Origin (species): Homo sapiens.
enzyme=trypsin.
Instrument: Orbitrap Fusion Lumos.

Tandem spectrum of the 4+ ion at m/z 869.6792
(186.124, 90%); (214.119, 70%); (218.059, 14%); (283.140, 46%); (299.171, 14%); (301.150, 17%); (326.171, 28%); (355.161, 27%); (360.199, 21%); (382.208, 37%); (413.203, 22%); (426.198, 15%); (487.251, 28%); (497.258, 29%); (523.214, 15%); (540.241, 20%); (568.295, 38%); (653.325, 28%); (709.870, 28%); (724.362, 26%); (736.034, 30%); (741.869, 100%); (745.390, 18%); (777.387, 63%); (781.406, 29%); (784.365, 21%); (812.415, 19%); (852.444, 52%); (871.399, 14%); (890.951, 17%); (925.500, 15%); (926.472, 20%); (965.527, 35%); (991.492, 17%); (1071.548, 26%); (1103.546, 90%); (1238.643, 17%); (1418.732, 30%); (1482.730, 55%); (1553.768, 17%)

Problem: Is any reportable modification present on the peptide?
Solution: Yes, the peptide carries carbamidomethylation on C11, oxidation on M22 and carbamidomethylation on C23.

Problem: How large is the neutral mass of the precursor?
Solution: With 1.00728 as the proton mass, (m/z − 1.00728) × 4 = 3474.688 Da.

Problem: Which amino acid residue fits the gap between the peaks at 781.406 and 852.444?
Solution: A difference of 71.038 is observed; it matches alanine (A), residue mass 71.037.

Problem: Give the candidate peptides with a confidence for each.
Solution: NVSVSPIDIGC(cam)QPGAEANIAPM(ox)C(cam)LLANVAHANR - high, 99%

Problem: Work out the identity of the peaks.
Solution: y13^2+ (741.869), a2 (186.124), y21^2+ (1103.546), b2 (214.119), y14^2+ (777.387), y13 (1482.730), y8 (852.444), b3-H2O (283.140), y5 (568.295), b4-H2O (382.208), y9 (965.527), y13-CH4SO (1418.732), y21^3+ (736.034), y7 (781.406), y4 (497.258), b5 (487.251), y13-CH4SO^2+ (709.870), internal-PID (326.171), internal-PGAE (355.161), y21-CH4SO^2+ (1071.548), internal-SPID (413.203), y3 (360.199), internal-PGAEAN (540.241), y17^2+ (926.472), b8 (812.415), y14-CH4SO^2+ (745.390), y11 (1238.643), y14 (1553.768), b3 (301.150), y16^2+ (890.951), b9 (925.500), internal-PGAEA (426.198), internal-ANI (299.171), internal-GC(cam) (218.059)

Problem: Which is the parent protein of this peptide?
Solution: Keratin, type I cuticular Ha8 (KRT38, O76015), residues 22 to 54.

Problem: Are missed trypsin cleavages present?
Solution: No missed cleavages.

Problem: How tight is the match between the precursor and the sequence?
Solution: Taking 869.6774 as the calculated m/z, the error equals +2.0 ppm.

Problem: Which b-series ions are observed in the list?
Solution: b2, b3, b5, b8 and b9.